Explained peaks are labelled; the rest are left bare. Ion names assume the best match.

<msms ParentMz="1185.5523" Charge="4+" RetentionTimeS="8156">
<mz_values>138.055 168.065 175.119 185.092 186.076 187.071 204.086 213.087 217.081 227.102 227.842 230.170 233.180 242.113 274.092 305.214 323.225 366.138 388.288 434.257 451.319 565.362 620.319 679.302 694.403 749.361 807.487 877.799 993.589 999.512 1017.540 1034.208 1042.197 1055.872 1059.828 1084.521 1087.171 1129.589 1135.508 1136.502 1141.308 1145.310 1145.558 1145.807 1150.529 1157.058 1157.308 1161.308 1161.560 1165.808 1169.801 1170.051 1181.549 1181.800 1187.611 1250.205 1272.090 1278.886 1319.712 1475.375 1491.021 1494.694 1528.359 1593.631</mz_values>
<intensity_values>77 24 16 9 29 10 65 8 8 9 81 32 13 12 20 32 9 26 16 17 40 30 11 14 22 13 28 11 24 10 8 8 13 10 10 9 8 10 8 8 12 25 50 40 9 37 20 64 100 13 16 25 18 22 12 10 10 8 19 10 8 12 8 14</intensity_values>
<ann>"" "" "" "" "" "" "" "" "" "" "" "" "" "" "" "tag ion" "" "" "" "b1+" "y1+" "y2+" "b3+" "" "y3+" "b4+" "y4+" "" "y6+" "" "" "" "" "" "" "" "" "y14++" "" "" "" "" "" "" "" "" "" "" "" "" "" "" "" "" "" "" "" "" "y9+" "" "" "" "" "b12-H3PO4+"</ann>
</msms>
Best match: [+304.2071]-EGEET[+79.9663]EGSEEDDK[+304.2071]ENDK[+304.2071]TEEM[+15.9949]PNDSVLENK[+304.2071]
Confidence in the match: 0.75
Other contenders: [+304.2071]-EGEETEGS[+79.9663]EEDDK[+304.2071]ENDK[+304.2071]TEEM[+15.9949]PNDSVLENK[+304.2071] (confidence 0.15)
The peaks do not settle the modification site.
From protein: Nuclear autoantigenic sperm protein (NASP, P49321); Residues: 473-502; Protein's organism: Homo sapiens; Measured neutral mass: 4738.180 Da

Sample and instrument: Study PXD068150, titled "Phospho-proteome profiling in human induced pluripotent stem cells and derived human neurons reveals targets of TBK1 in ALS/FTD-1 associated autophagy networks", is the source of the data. Taxon: Homo sapiens. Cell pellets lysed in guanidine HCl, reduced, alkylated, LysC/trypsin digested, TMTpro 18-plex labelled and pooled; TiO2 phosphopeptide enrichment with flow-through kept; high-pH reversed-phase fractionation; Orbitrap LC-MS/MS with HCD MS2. Sample conditions: method: TMTpro 18-plex, Orbitrap HCD MS2. Digestion was done with trypsin. Fragmentation by HCD.